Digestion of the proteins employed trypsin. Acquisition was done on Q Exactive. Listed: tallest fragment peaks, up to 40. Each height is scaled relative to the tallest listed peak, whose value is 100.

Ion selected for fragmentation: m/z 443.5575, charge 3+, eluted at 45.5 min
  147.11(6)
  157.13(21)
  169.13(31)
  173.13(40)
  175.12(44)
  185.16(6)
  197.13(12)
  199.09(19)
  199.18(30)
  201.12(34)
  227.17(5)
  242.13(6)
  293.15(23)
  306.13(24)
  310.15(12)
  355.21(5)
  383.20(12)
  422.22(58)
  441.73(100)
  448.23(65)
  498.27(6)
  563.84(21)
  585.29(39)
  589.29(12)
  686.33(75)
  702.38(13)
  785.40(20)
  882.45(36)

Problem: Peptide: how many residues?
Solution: The peptide is 10 residues long.

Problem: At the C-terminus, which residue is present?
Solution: R, arginine.

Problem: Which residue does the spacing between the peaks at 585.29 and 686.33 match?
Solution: The distance between the peaks is 101.04, which fits the residue mass of threonine (T), 101.05.

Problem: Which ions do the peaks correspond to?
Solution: 175.12 (y1); 448.23 (y3); 585.29 (y4); 293.15 (y4²⁺); 686.33 (y5); 785.40 (y6); 882.45 (y7); 441.73 (y7²⁺); 498.27 (y8²⁺); 383.20 (b3-CH4SO); 306.13 (a2); 422.22 (precursor-CH4SO³⁺); 169.13 (PV-CO internal); 173.13 (VT-CO internal); 197.13 (PV internal); 201.12 (VT internal)

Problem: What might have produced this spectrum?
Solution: M[+15.9949]WLPVTHSWR
Assignment confidence: near certain, 99%